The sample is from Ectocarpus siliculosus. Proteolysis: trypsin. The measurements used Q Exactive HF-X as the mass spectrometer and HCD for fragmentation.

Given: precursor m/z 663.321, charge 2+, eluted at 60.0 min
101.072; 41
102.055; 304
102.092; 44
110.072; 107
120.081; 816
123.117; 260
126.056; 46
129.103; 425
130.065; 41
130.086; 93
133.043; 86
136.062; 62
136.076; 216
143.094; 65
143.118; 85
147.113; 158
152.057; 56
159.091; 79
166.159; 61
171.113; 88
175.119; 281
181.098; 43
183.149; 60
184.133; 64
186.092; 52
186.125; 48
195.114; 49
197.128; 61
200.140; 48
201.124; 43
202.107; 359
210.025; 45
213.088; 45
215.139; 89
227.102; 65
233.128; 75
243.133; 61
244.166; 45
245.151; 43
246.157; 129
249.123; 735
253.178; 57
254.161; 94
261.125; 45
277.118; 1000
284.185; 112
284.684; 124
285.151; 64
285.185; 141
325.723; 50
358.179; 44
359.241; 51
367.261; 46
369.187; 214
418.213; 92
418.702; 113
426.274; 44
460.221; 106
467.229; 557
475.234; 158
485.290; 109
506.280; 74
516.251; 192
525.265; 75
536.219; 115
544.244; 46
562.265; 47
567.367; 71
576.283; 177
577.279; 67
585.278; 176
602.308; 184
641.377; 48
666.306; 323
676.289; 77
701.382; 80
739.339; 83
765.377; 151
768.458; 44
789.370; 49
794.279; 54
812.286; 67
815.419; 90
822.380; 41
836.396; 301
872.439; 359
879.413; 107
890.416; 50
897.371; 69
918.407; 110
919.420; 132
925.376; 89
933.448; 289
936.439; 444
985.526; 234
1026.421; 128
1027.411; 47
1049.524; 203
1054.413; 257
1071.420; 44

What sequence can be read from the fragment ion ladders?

The precursor at m/z 663.321, charge 2+, has a neutral mass of 1324.627 Da.

We read the y series from the C-terminus, starting from water plus a proton (19.018):
y1 175.119: +156.101 = R
y2 246.157: +71.038 = A
y3 359.241: +113.084 = L/I
y4 506.280: +147.039 = M(+15.99)
y5 666.306: +160.026 = C(+57.02)
y6 765.377: +99.071 = V
y7 879.413: +114.036 = N
y8 936.439: +57.026 = G
y9 1049.524: +113.085 = L/I
How far from the last y ion to MH+? 276.11 = a gap consistent with E + F

So far the sequence reads [gap 276.11]LGNVC(cam)M(ox)LAR, with masses in place of the unread parts. L is written for L/I.

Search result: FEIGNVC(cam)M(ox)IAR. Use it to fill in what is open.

276.11: FE, 276.111 by calculation
Whole peptide: calculated 1324.627 Da, measured 1324.627.

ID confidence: confident
Assignments: {"b2": 277.12, "F immonium": 120.08, "a2": 249.12, "y8": 936.44, "y8-CH4SO": 872.44, "y5": 666.31, "E immonium": 102.06, "y1": 175.12, "y9-CH4SO": 985.53, "y9": 1049.52, "y5-CH4SO": 602.31, "y6": 765.38, "y8-NH3": 919.42, "y2": 246.16, "y7": 879.41, "y7-CH4SO": 815.42, "C(cam) immonium": 133.04, "y6-CH4SO": 701.38, "y9++": 525.27, "y4": 506.28, "y3": 359.24, "b5-NH3": 544.24}